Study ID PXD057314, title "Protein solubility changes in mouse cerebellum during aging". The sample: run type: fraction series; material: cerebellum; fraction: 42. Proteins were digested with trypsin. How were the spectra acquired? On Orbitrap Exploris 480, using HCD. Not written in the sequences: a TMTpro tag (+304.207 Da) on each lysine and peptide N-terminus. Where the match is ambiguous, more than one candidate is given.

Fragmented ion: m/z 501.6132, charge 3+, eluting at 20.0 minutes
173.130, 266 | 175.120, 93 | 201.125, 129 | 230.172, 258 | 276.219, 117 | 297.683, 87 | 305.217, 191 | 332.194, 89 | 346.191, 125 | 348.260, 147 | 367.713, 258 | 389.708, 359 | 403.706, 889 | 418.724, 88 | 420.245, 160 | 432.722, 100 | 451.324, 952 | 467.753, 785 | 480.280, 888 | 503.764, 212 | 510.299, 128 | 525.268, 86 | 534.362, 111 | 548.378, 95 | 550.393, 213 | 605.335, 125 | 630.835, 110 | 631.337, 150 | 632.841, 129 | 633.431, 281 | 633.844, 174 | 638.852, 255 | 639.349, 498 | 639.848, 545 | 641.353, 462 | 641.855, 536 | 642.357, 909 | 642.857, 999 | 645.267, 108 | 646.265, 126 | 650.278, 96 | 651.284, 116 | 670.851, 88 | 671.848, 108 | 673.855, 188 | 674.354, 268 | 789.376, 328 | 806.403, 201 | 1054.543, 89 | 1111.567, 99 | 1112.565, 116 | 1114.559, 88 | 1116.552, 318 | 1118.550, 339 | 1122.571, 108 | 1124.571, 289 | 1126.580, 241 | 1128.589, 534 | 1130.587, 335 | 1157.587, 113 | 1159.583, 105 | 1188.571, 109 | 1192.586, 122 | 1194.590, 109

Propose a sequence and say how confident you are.
DRDDM[Oxidation]VK (almost certain, 99%)

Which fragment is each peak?
305.217 [intact tag]; 346.191 [b3^2]; 403.706 [b4^2]; 420.245 [b1]; 451.324 [y1]; 480.280 [prec-64^3]; 550.393 [y2]; 633.431 [y3-64]; 674.354 [b3-17]; 789.376 [b4-17]; 806.403 [b4]

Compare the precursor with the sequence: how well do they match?
Error +8.1 ppm vs. calculated m/z 501.6091.